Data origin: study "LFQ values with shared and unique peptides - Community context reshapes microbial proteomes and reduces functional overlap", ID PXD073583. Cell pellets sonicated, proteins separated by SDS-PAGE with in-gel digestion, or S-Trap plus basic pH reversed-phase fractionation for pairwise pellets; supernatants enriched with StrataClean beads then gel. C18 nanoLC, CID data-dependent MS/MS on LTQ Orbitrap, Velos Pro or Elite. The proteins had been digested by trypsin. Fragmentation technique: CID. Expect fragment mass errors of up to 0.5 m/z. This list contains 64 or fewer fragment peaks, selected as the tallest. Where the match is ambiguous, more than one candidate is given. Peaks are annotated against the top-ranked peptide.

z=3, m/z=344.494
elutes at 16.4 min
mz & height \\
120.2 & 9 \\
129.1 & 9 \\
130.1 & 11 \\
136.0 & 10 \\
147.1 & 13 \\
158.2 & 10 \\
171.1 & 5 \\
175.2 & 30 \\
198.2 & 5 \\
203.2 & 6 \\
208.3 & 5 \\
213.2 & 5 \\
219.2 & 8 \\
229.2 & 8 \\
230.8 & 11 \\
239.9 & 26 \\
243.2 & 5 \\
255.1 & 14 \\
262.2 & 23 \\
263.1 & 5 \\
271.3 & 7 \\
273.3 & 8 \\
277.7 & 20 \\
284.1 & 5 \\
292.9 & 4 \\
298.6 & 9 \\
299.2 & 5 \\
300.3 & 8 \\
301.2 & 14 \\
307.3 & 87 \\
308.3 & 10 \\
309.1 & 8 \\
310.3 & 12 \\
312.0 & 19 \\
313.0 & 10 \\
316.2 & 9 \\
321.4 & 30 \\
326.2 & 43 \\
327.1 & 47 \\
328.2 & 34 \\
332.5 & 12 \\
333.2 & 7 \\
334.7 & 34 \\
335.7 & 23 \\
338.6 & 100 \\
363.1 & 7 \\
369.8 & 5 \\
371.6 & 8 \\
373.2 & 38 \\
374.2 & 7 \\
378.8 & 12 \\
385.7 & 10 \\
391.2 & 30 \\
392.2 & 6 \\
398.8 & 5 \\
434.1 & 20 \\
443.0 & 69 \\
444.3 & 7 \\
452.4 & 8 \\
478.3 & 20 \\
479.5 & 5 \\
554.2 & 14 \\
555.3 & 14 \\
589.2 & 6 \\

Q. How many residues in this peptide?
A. 8 residues.

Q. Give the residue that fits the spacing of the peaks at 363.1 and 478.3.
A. Spacing 115.2 -> aspartate (D), residue mass 115.0.

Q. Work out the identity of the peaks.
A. precursor-H2O+++ at 338.6, y(7)++ at 443.0, y(3)+ at 391.2, b(5)++ at 321.4, b(4)++ at 239.9, y(2)+ at 262.2, b(4)+ at 478.3, y(4)++ at 277.7, y(1)+ at 147.1, y(6)++ at 378.8, b(4)-H2O++ at 230.8, b(6)++ at 385.7, imm Y at 136.0, b(3)+ at 363.1, y(3)+ isotope at 392.2

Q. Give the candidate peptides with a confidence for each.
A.
  FKSDYEDK	0.99

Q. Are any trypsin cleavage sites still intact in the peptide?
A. Yes, 1; the enzyme did not cut after K2.

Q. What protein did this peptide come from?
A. Zinc-ribbon domain-containing protein (SAMN02745229_03081, A0A1M6B3I8, Butyrivibrio fibrisolvens), residues 145 to 152.

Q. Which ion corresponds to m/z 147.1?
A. The signal at m/z 147.1 is annotated y(1)+: the last residue (K), charge 1+.